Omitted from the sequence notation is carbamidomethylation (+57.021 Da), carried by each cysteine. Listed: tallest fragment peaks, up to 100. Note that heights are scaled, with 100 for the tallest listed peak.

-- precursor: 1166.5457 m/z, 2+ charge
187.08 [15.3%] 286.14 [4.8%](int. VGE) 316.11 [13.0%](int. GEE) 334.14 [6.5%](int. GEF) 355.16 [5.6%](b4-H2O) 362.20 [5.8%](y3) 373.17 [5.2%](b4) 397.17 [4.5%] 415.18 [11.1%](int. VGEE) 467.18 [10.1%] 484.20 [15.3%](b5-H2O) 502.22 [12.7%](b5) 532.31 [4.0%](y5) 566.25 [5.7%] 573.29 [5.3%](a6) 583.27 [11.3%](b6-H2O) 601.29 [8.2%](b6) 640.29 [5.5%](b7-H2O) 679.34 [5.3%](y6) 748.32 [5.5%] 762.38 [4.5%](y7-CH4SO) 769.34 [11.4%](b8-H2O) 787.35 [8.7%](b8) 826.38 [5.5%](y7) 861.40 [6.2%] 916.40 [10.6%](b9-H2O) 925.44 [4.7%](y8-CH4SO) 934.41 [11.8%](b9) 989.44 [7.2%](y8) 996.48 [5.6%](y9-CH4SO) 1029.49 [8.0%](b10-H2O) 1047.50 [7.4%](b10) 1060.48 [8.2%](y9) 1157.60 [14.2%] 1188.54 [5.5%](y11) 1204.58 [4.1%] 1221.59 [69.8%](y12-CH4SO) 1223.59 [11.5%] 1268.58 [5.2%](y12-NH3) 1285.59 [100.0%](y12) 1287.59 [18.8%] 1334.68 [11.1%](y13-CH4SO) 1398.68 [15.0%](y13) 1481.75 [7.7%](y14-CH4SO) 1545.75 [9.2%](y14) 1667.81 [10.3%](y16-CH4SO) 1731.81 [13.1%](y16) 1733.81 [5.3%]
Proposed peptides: {"SVGEEVGEFLPGAAYM(+15.99)M(+15.99)GLNTK": "99%"}
Modified residues: oxidation on M16 and oxidation on M17 | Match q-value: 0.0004 | Observed mass: 2331.077 Da

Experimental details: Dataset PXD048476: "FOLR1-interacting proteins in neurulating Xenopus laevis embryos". Species: Xenopus laevis. Enzyme: trypsin. Instrument = Q Exactive.